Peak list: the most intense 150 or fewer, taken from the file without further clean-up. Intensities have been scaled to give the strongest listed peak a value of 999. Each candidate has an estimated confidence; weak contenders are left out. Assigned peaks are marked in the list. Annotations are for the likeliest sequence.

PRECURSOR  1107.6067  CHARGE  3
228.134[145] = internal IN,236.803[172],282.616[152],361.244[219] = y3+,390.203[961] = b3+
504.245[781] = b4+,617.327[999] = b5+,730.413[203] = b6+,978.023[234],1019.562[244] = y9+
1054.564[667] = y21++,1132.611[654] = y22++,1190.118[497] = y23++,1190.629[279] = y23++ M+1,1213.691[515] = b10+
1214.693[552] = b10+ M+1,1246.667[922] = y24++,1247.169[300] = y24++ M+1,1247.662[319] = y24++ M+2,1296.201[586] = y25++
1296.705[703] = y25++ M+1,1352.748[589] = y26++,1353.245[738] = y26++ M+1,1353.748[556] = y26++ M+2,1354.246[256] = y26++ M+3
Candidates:
  (+27.99)-TFINIIVLDRPGPPTGPVAISDITEESVTLK (prob. 35%)
Neutral mass: 3319.798 Da

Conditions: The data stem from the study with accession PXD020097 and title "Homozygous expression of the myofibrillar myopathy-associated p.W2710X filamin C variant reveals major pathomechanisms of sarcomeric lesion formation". The sample is from Mus musculus. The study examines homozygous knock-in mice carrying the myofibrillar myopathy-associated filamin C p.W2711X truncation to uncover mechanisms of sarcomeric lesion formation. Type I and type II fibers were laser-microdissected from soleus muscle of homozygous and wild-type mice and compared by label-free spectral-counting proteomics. Sample details: material: soleus muscle fiber sarcoplasm, laser-microdissected; extract: tryptic digest. The protein sample was treated with trypsin for digestion. The mass spectrometer used for acquisition was Q Exactive.